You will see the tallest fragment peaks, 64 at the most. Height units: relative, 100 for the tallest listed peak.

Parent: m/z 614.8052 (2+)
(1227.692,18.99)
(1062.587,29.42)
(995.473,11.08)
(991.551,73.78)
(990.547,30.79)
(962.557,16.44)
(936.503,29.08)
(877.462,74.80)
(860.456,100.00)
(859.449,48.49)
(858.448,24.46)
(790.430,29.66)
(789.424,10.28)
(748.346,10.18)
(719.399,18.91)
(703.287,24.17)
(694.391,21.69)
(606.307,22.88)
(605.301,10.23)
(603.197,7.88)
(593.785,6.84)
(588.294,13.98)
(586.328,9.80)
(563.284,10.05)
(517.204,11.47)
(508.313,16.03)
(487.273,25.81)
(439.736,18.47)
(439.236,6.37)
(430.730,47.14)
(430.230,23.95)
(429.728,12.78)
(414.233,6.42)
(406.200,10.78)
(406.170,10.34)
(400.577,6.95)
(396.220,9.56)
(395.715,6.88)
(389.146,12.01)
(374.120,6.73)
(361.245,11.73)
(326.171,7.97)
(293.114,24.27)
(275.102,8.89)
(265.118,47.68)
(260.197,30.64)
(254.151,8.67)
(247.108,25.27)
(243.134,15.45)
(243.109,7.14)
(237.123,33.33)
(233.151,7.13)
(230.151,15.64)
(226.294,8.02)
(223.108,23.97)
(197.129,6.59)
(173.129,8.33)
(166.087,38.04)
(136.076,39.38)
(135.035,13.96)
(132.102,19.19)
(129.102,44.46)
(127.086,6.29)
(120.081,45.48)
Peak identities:
- 132.102: y1 +L
- 260.197: y2 +K
- 361.245: y3 +T
- 508.313: y4 +F
- 694.391: y5 +W
- 936.503: y7 +NQ
- 293.114: b2 +EY
- 275.102: b2-18
- 389.146: b3-18
- 517.204: b4-18
- 703.287: b5-18
- 265.118: a2
- 406.170: internal-YNQ
- 120.081: immonium F
- 136.076: immonium Y
Assignment: EYNQWFTKL
Conf.: 0.99
Modifications: none
Chemical formula: C59H81N13O16
Precursor error: +2.8 ppm
Share of listed intensity explained: 25%
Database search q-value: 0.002
Source protein: F-actin-uncapping protein LRRC16A (CARMIL1, Q5VZK9)
Position in protein: 215-223
Species: Homo sapiens
Precursor neutral mass: 1227.596 Da
Order not fixed by the main ion series: E1-Y2, N3-Q4

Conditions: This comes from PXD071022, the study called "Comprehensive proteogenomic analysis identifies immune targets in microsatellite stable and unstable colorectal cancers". The material is from Homo sapiens. Conditions of this sample: material: primary tumor tissue (large intestine); clinical group: colorectal adenocarcinoma; extract: HLA class I peptides (W6/32 immunoprecipitation). Digestion: none; peptides measured without protease treatment. The mass spectrometer used for acquisition was Orbitrap Ascend.